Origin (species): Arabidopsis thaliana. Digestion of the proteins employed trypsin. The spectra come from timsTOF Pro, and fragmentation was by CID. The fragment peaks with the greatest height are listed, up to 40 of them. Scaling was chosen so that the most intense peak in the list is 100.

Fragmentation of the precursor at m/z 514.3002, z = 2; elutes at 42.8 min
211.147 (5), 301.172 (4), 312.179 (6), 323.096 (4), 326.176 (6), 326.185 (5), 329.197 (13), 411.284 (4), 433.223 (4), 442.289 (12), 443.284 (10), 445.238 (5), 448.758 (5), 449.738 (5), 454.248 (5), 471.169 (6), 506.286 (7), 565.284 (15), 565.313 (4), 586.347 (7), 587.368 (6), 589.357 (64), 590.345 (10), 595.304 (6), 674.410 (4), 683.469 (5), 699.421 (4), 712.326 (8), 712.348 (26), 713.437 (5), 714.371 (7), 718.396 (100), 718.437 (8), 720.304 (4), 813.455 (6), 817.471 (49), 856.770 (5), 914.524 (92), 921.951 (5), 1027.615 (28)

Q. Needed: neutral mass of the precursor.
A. A neutral mass of 1026.586 Da follows from (m/z − 1.00728) × 2.

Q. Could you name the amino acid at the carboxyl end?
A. Residue: arginine (R).

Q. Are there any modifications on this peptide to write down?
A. Modifications to report: none.

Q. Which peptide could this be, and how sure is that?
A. IPVEFLPGR
Chance of being right: 0.99

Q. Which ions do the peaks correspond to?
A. y(3) 329.197; y(4) 442.289; y(5) 589.357; y(6) 718.396; y(7) 817.471; y(8) 914.524; b(2) 211.147; b(6) 699.421; y(8)-H2O 2+ 448.758; precursor 1027.615; int PVE 326.176

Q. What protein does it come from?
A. Low temperature viability protein (C24_LOCUS15236, A0A5S9XJE9), residues 420 to 428 (shared; other genes: 4).